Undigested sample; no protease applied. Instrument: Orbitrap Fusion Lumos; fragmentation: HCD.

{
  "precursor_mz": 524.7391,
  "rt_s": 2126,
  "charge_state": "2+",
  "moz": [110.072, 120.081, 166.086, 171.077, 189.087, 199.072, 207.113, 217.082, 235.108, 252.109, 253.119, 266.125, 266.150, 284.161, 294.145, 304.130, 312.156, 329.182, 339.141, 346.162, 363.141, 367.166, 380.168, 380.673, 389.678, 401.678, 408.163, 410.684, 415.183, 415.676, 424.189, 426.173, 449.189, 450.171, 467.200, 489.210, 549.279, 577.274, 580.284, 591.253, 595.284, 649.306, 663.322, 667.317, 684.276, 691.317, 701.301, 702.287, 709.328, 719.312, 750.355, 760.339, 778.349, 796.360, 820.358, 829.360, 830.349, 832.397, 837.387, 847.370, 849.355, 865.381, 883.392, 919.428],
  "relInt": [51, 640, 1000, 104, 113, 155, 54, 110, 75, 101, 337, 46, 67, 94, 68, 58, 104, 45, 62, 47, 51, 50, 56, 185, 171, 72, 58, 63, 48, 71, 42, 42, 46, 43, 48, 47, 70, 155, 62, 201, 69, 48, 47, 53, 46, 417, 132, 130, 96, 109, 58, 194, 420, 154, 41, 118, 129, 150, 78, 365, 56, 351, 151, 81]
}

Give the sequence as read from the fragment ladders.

The precursor at m/z 524.7391 with charge 2+ has a neutral mass of 1047.464 Da.

Series: y; read from: C-terminus; start: water plus a proton (19.018):
y1 166.086: +147.068 = F
y2 253.119: +87.033 = S
y 591.253: +338.134 = a gap that this step does not resolve
y 719.312: +128.059 = Q
y 832.397: +113.085 = L/I
y 919.428: +87.031 = S
Interval from the last y ion to the full peptide (MH+): 129.04 = E

The b series is read from the N-terminus and starts from a proton (1.007):
b2 217.082: +216.075 = a gap (could be C + L/I, or D + T, or E + S, in either order)
b 595.284: +378.202 = a gap that this step does not resolve
b 709.328: +114.044 = N
b 796.360: +87.032 = S
b 883.392: +87.032 = S
Whole peptide (MH+, less water) minus the last b ion: 147.07 = F

Given the precursor mass, the b ion at 595.284 and the y ion at 591.253 break bonds that are 137.06 apart: H

Assigned peptide ESIQHNSSF, theoretical mass 1047.462 Da. Caveat: nothing in these steps tells L from I.

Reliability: 0.99
Ion assignments:
m/z 166.086: y1
m/z 253.119: y2
m/z 591.253: y5
m/z 719.312: y6
m/z 832.397: y7
m/z 919.428: y8
m/z 217.082: b2
m/z 595.284: b5
m/z 709.328: b6
m/z 796.360: b7
m/z 883.392: b8
m/z 235.108: y2-H2O
m/z 701.301: y6-H2O
m/z 702.287: y6-NH3
m/z 199.072: b2-H2O
m/z 312.156: b3-H2O
m/z 577.274: b5-H2O
m/z 691.317: b6-H2O
m/z 346.162: b6-H2O^2
m/z 778.349: b7-H2O
m/z 389.678: b7-H2O^2
m/z 865.381: b8-H2O
m/z 189.087: a2
m/z 252.109: HN internal
m/z 266.125: QH internal
m/z 329.182: SIQ internal
m/z 339.141: HNS internal
m/z 380.168: QHN internal
m/z 426.173: HNSS internal
m/z 467.200: QHNS internal
m/z 110.072: imm H
m/z 120.081: imm F